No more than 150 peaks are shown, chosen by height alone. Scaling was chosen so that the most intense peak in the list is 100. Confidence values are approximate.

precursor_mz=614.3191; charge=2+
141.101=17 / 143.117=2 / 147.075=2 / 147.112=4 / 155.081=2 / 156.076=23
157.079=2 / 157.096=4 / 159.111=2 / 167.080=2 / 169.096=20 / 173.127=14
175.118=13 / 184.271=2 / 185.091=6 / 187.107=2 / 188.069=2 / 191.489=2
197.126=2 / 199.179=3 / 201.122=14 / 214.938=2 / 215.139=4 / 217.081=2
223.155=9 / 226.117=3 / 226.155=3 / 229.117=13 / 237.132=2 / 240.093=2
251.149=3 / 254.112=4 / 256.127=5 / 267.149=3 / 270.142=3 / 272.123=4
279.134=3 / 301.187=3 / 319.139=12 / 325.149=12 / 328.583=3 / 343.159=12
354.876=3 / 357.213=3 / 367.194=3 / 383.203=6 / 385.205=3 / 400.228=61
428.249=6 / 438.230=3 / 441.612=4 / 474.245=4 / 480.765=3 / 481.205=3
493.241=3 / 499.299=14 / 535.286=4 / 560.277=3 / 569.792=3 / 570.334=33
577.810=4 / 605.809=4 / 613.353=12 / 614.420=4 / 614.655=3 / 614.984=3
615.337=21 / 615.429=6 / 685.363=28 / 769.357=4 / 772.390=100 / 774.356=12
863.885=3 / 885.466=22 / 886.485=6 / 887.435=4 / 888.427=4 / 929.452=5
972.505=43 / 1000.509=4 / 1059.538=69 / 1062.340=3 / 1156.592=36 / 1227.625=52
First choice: APSSLSDAVPQR (99%)
Elemental formula: C51H86N16O19
Matched intensity: 71%
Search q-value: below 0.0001
Source protein: SURP and G-patch domain-containing protein 2 (SUGP2, Q8IX01)
Location: 570-581
Observed mass: 1226.624 Da
Interpreted peaks:
- 772.390: y7
- 1059.538: y10
- 400.228: y3
- 1227.625: precursor
- 972.505: y9
- 1156.592: y11
- 570.334: y5
- 685.363: y6
- 885.466: y8
- 169.096: b2
- 141.101: a2
- 173.127: int SL-CO
- 499.299: y4
- 201.122: int SL
- 175.118: y1
- 343.159: b4
- 325.149: b4-H2O
- 383.203: y3-NH3
- 185.091: int PS
- 256.127: b3
- 157.096: int PS-CO
- 254.112: int PSS-H2O
- 605.809: precursor-NH3++
- 272.123: int PSS
- 226.117: int PQ
- 569.792: y11-H2O++
- 438.230: b5-H2O
- 385.205: int PSSL
- 167.080: int PS-H2O
- 197.126: int VP

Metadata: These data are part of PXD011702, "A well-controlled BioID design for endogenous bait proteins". The sample comes from Homo sapiens. Peptides were generated by digestion with trypsin. The data come from Q Exactive. The peak lists were processed by MaxQuant, which moves fragments of known charge to their 1+ m/z.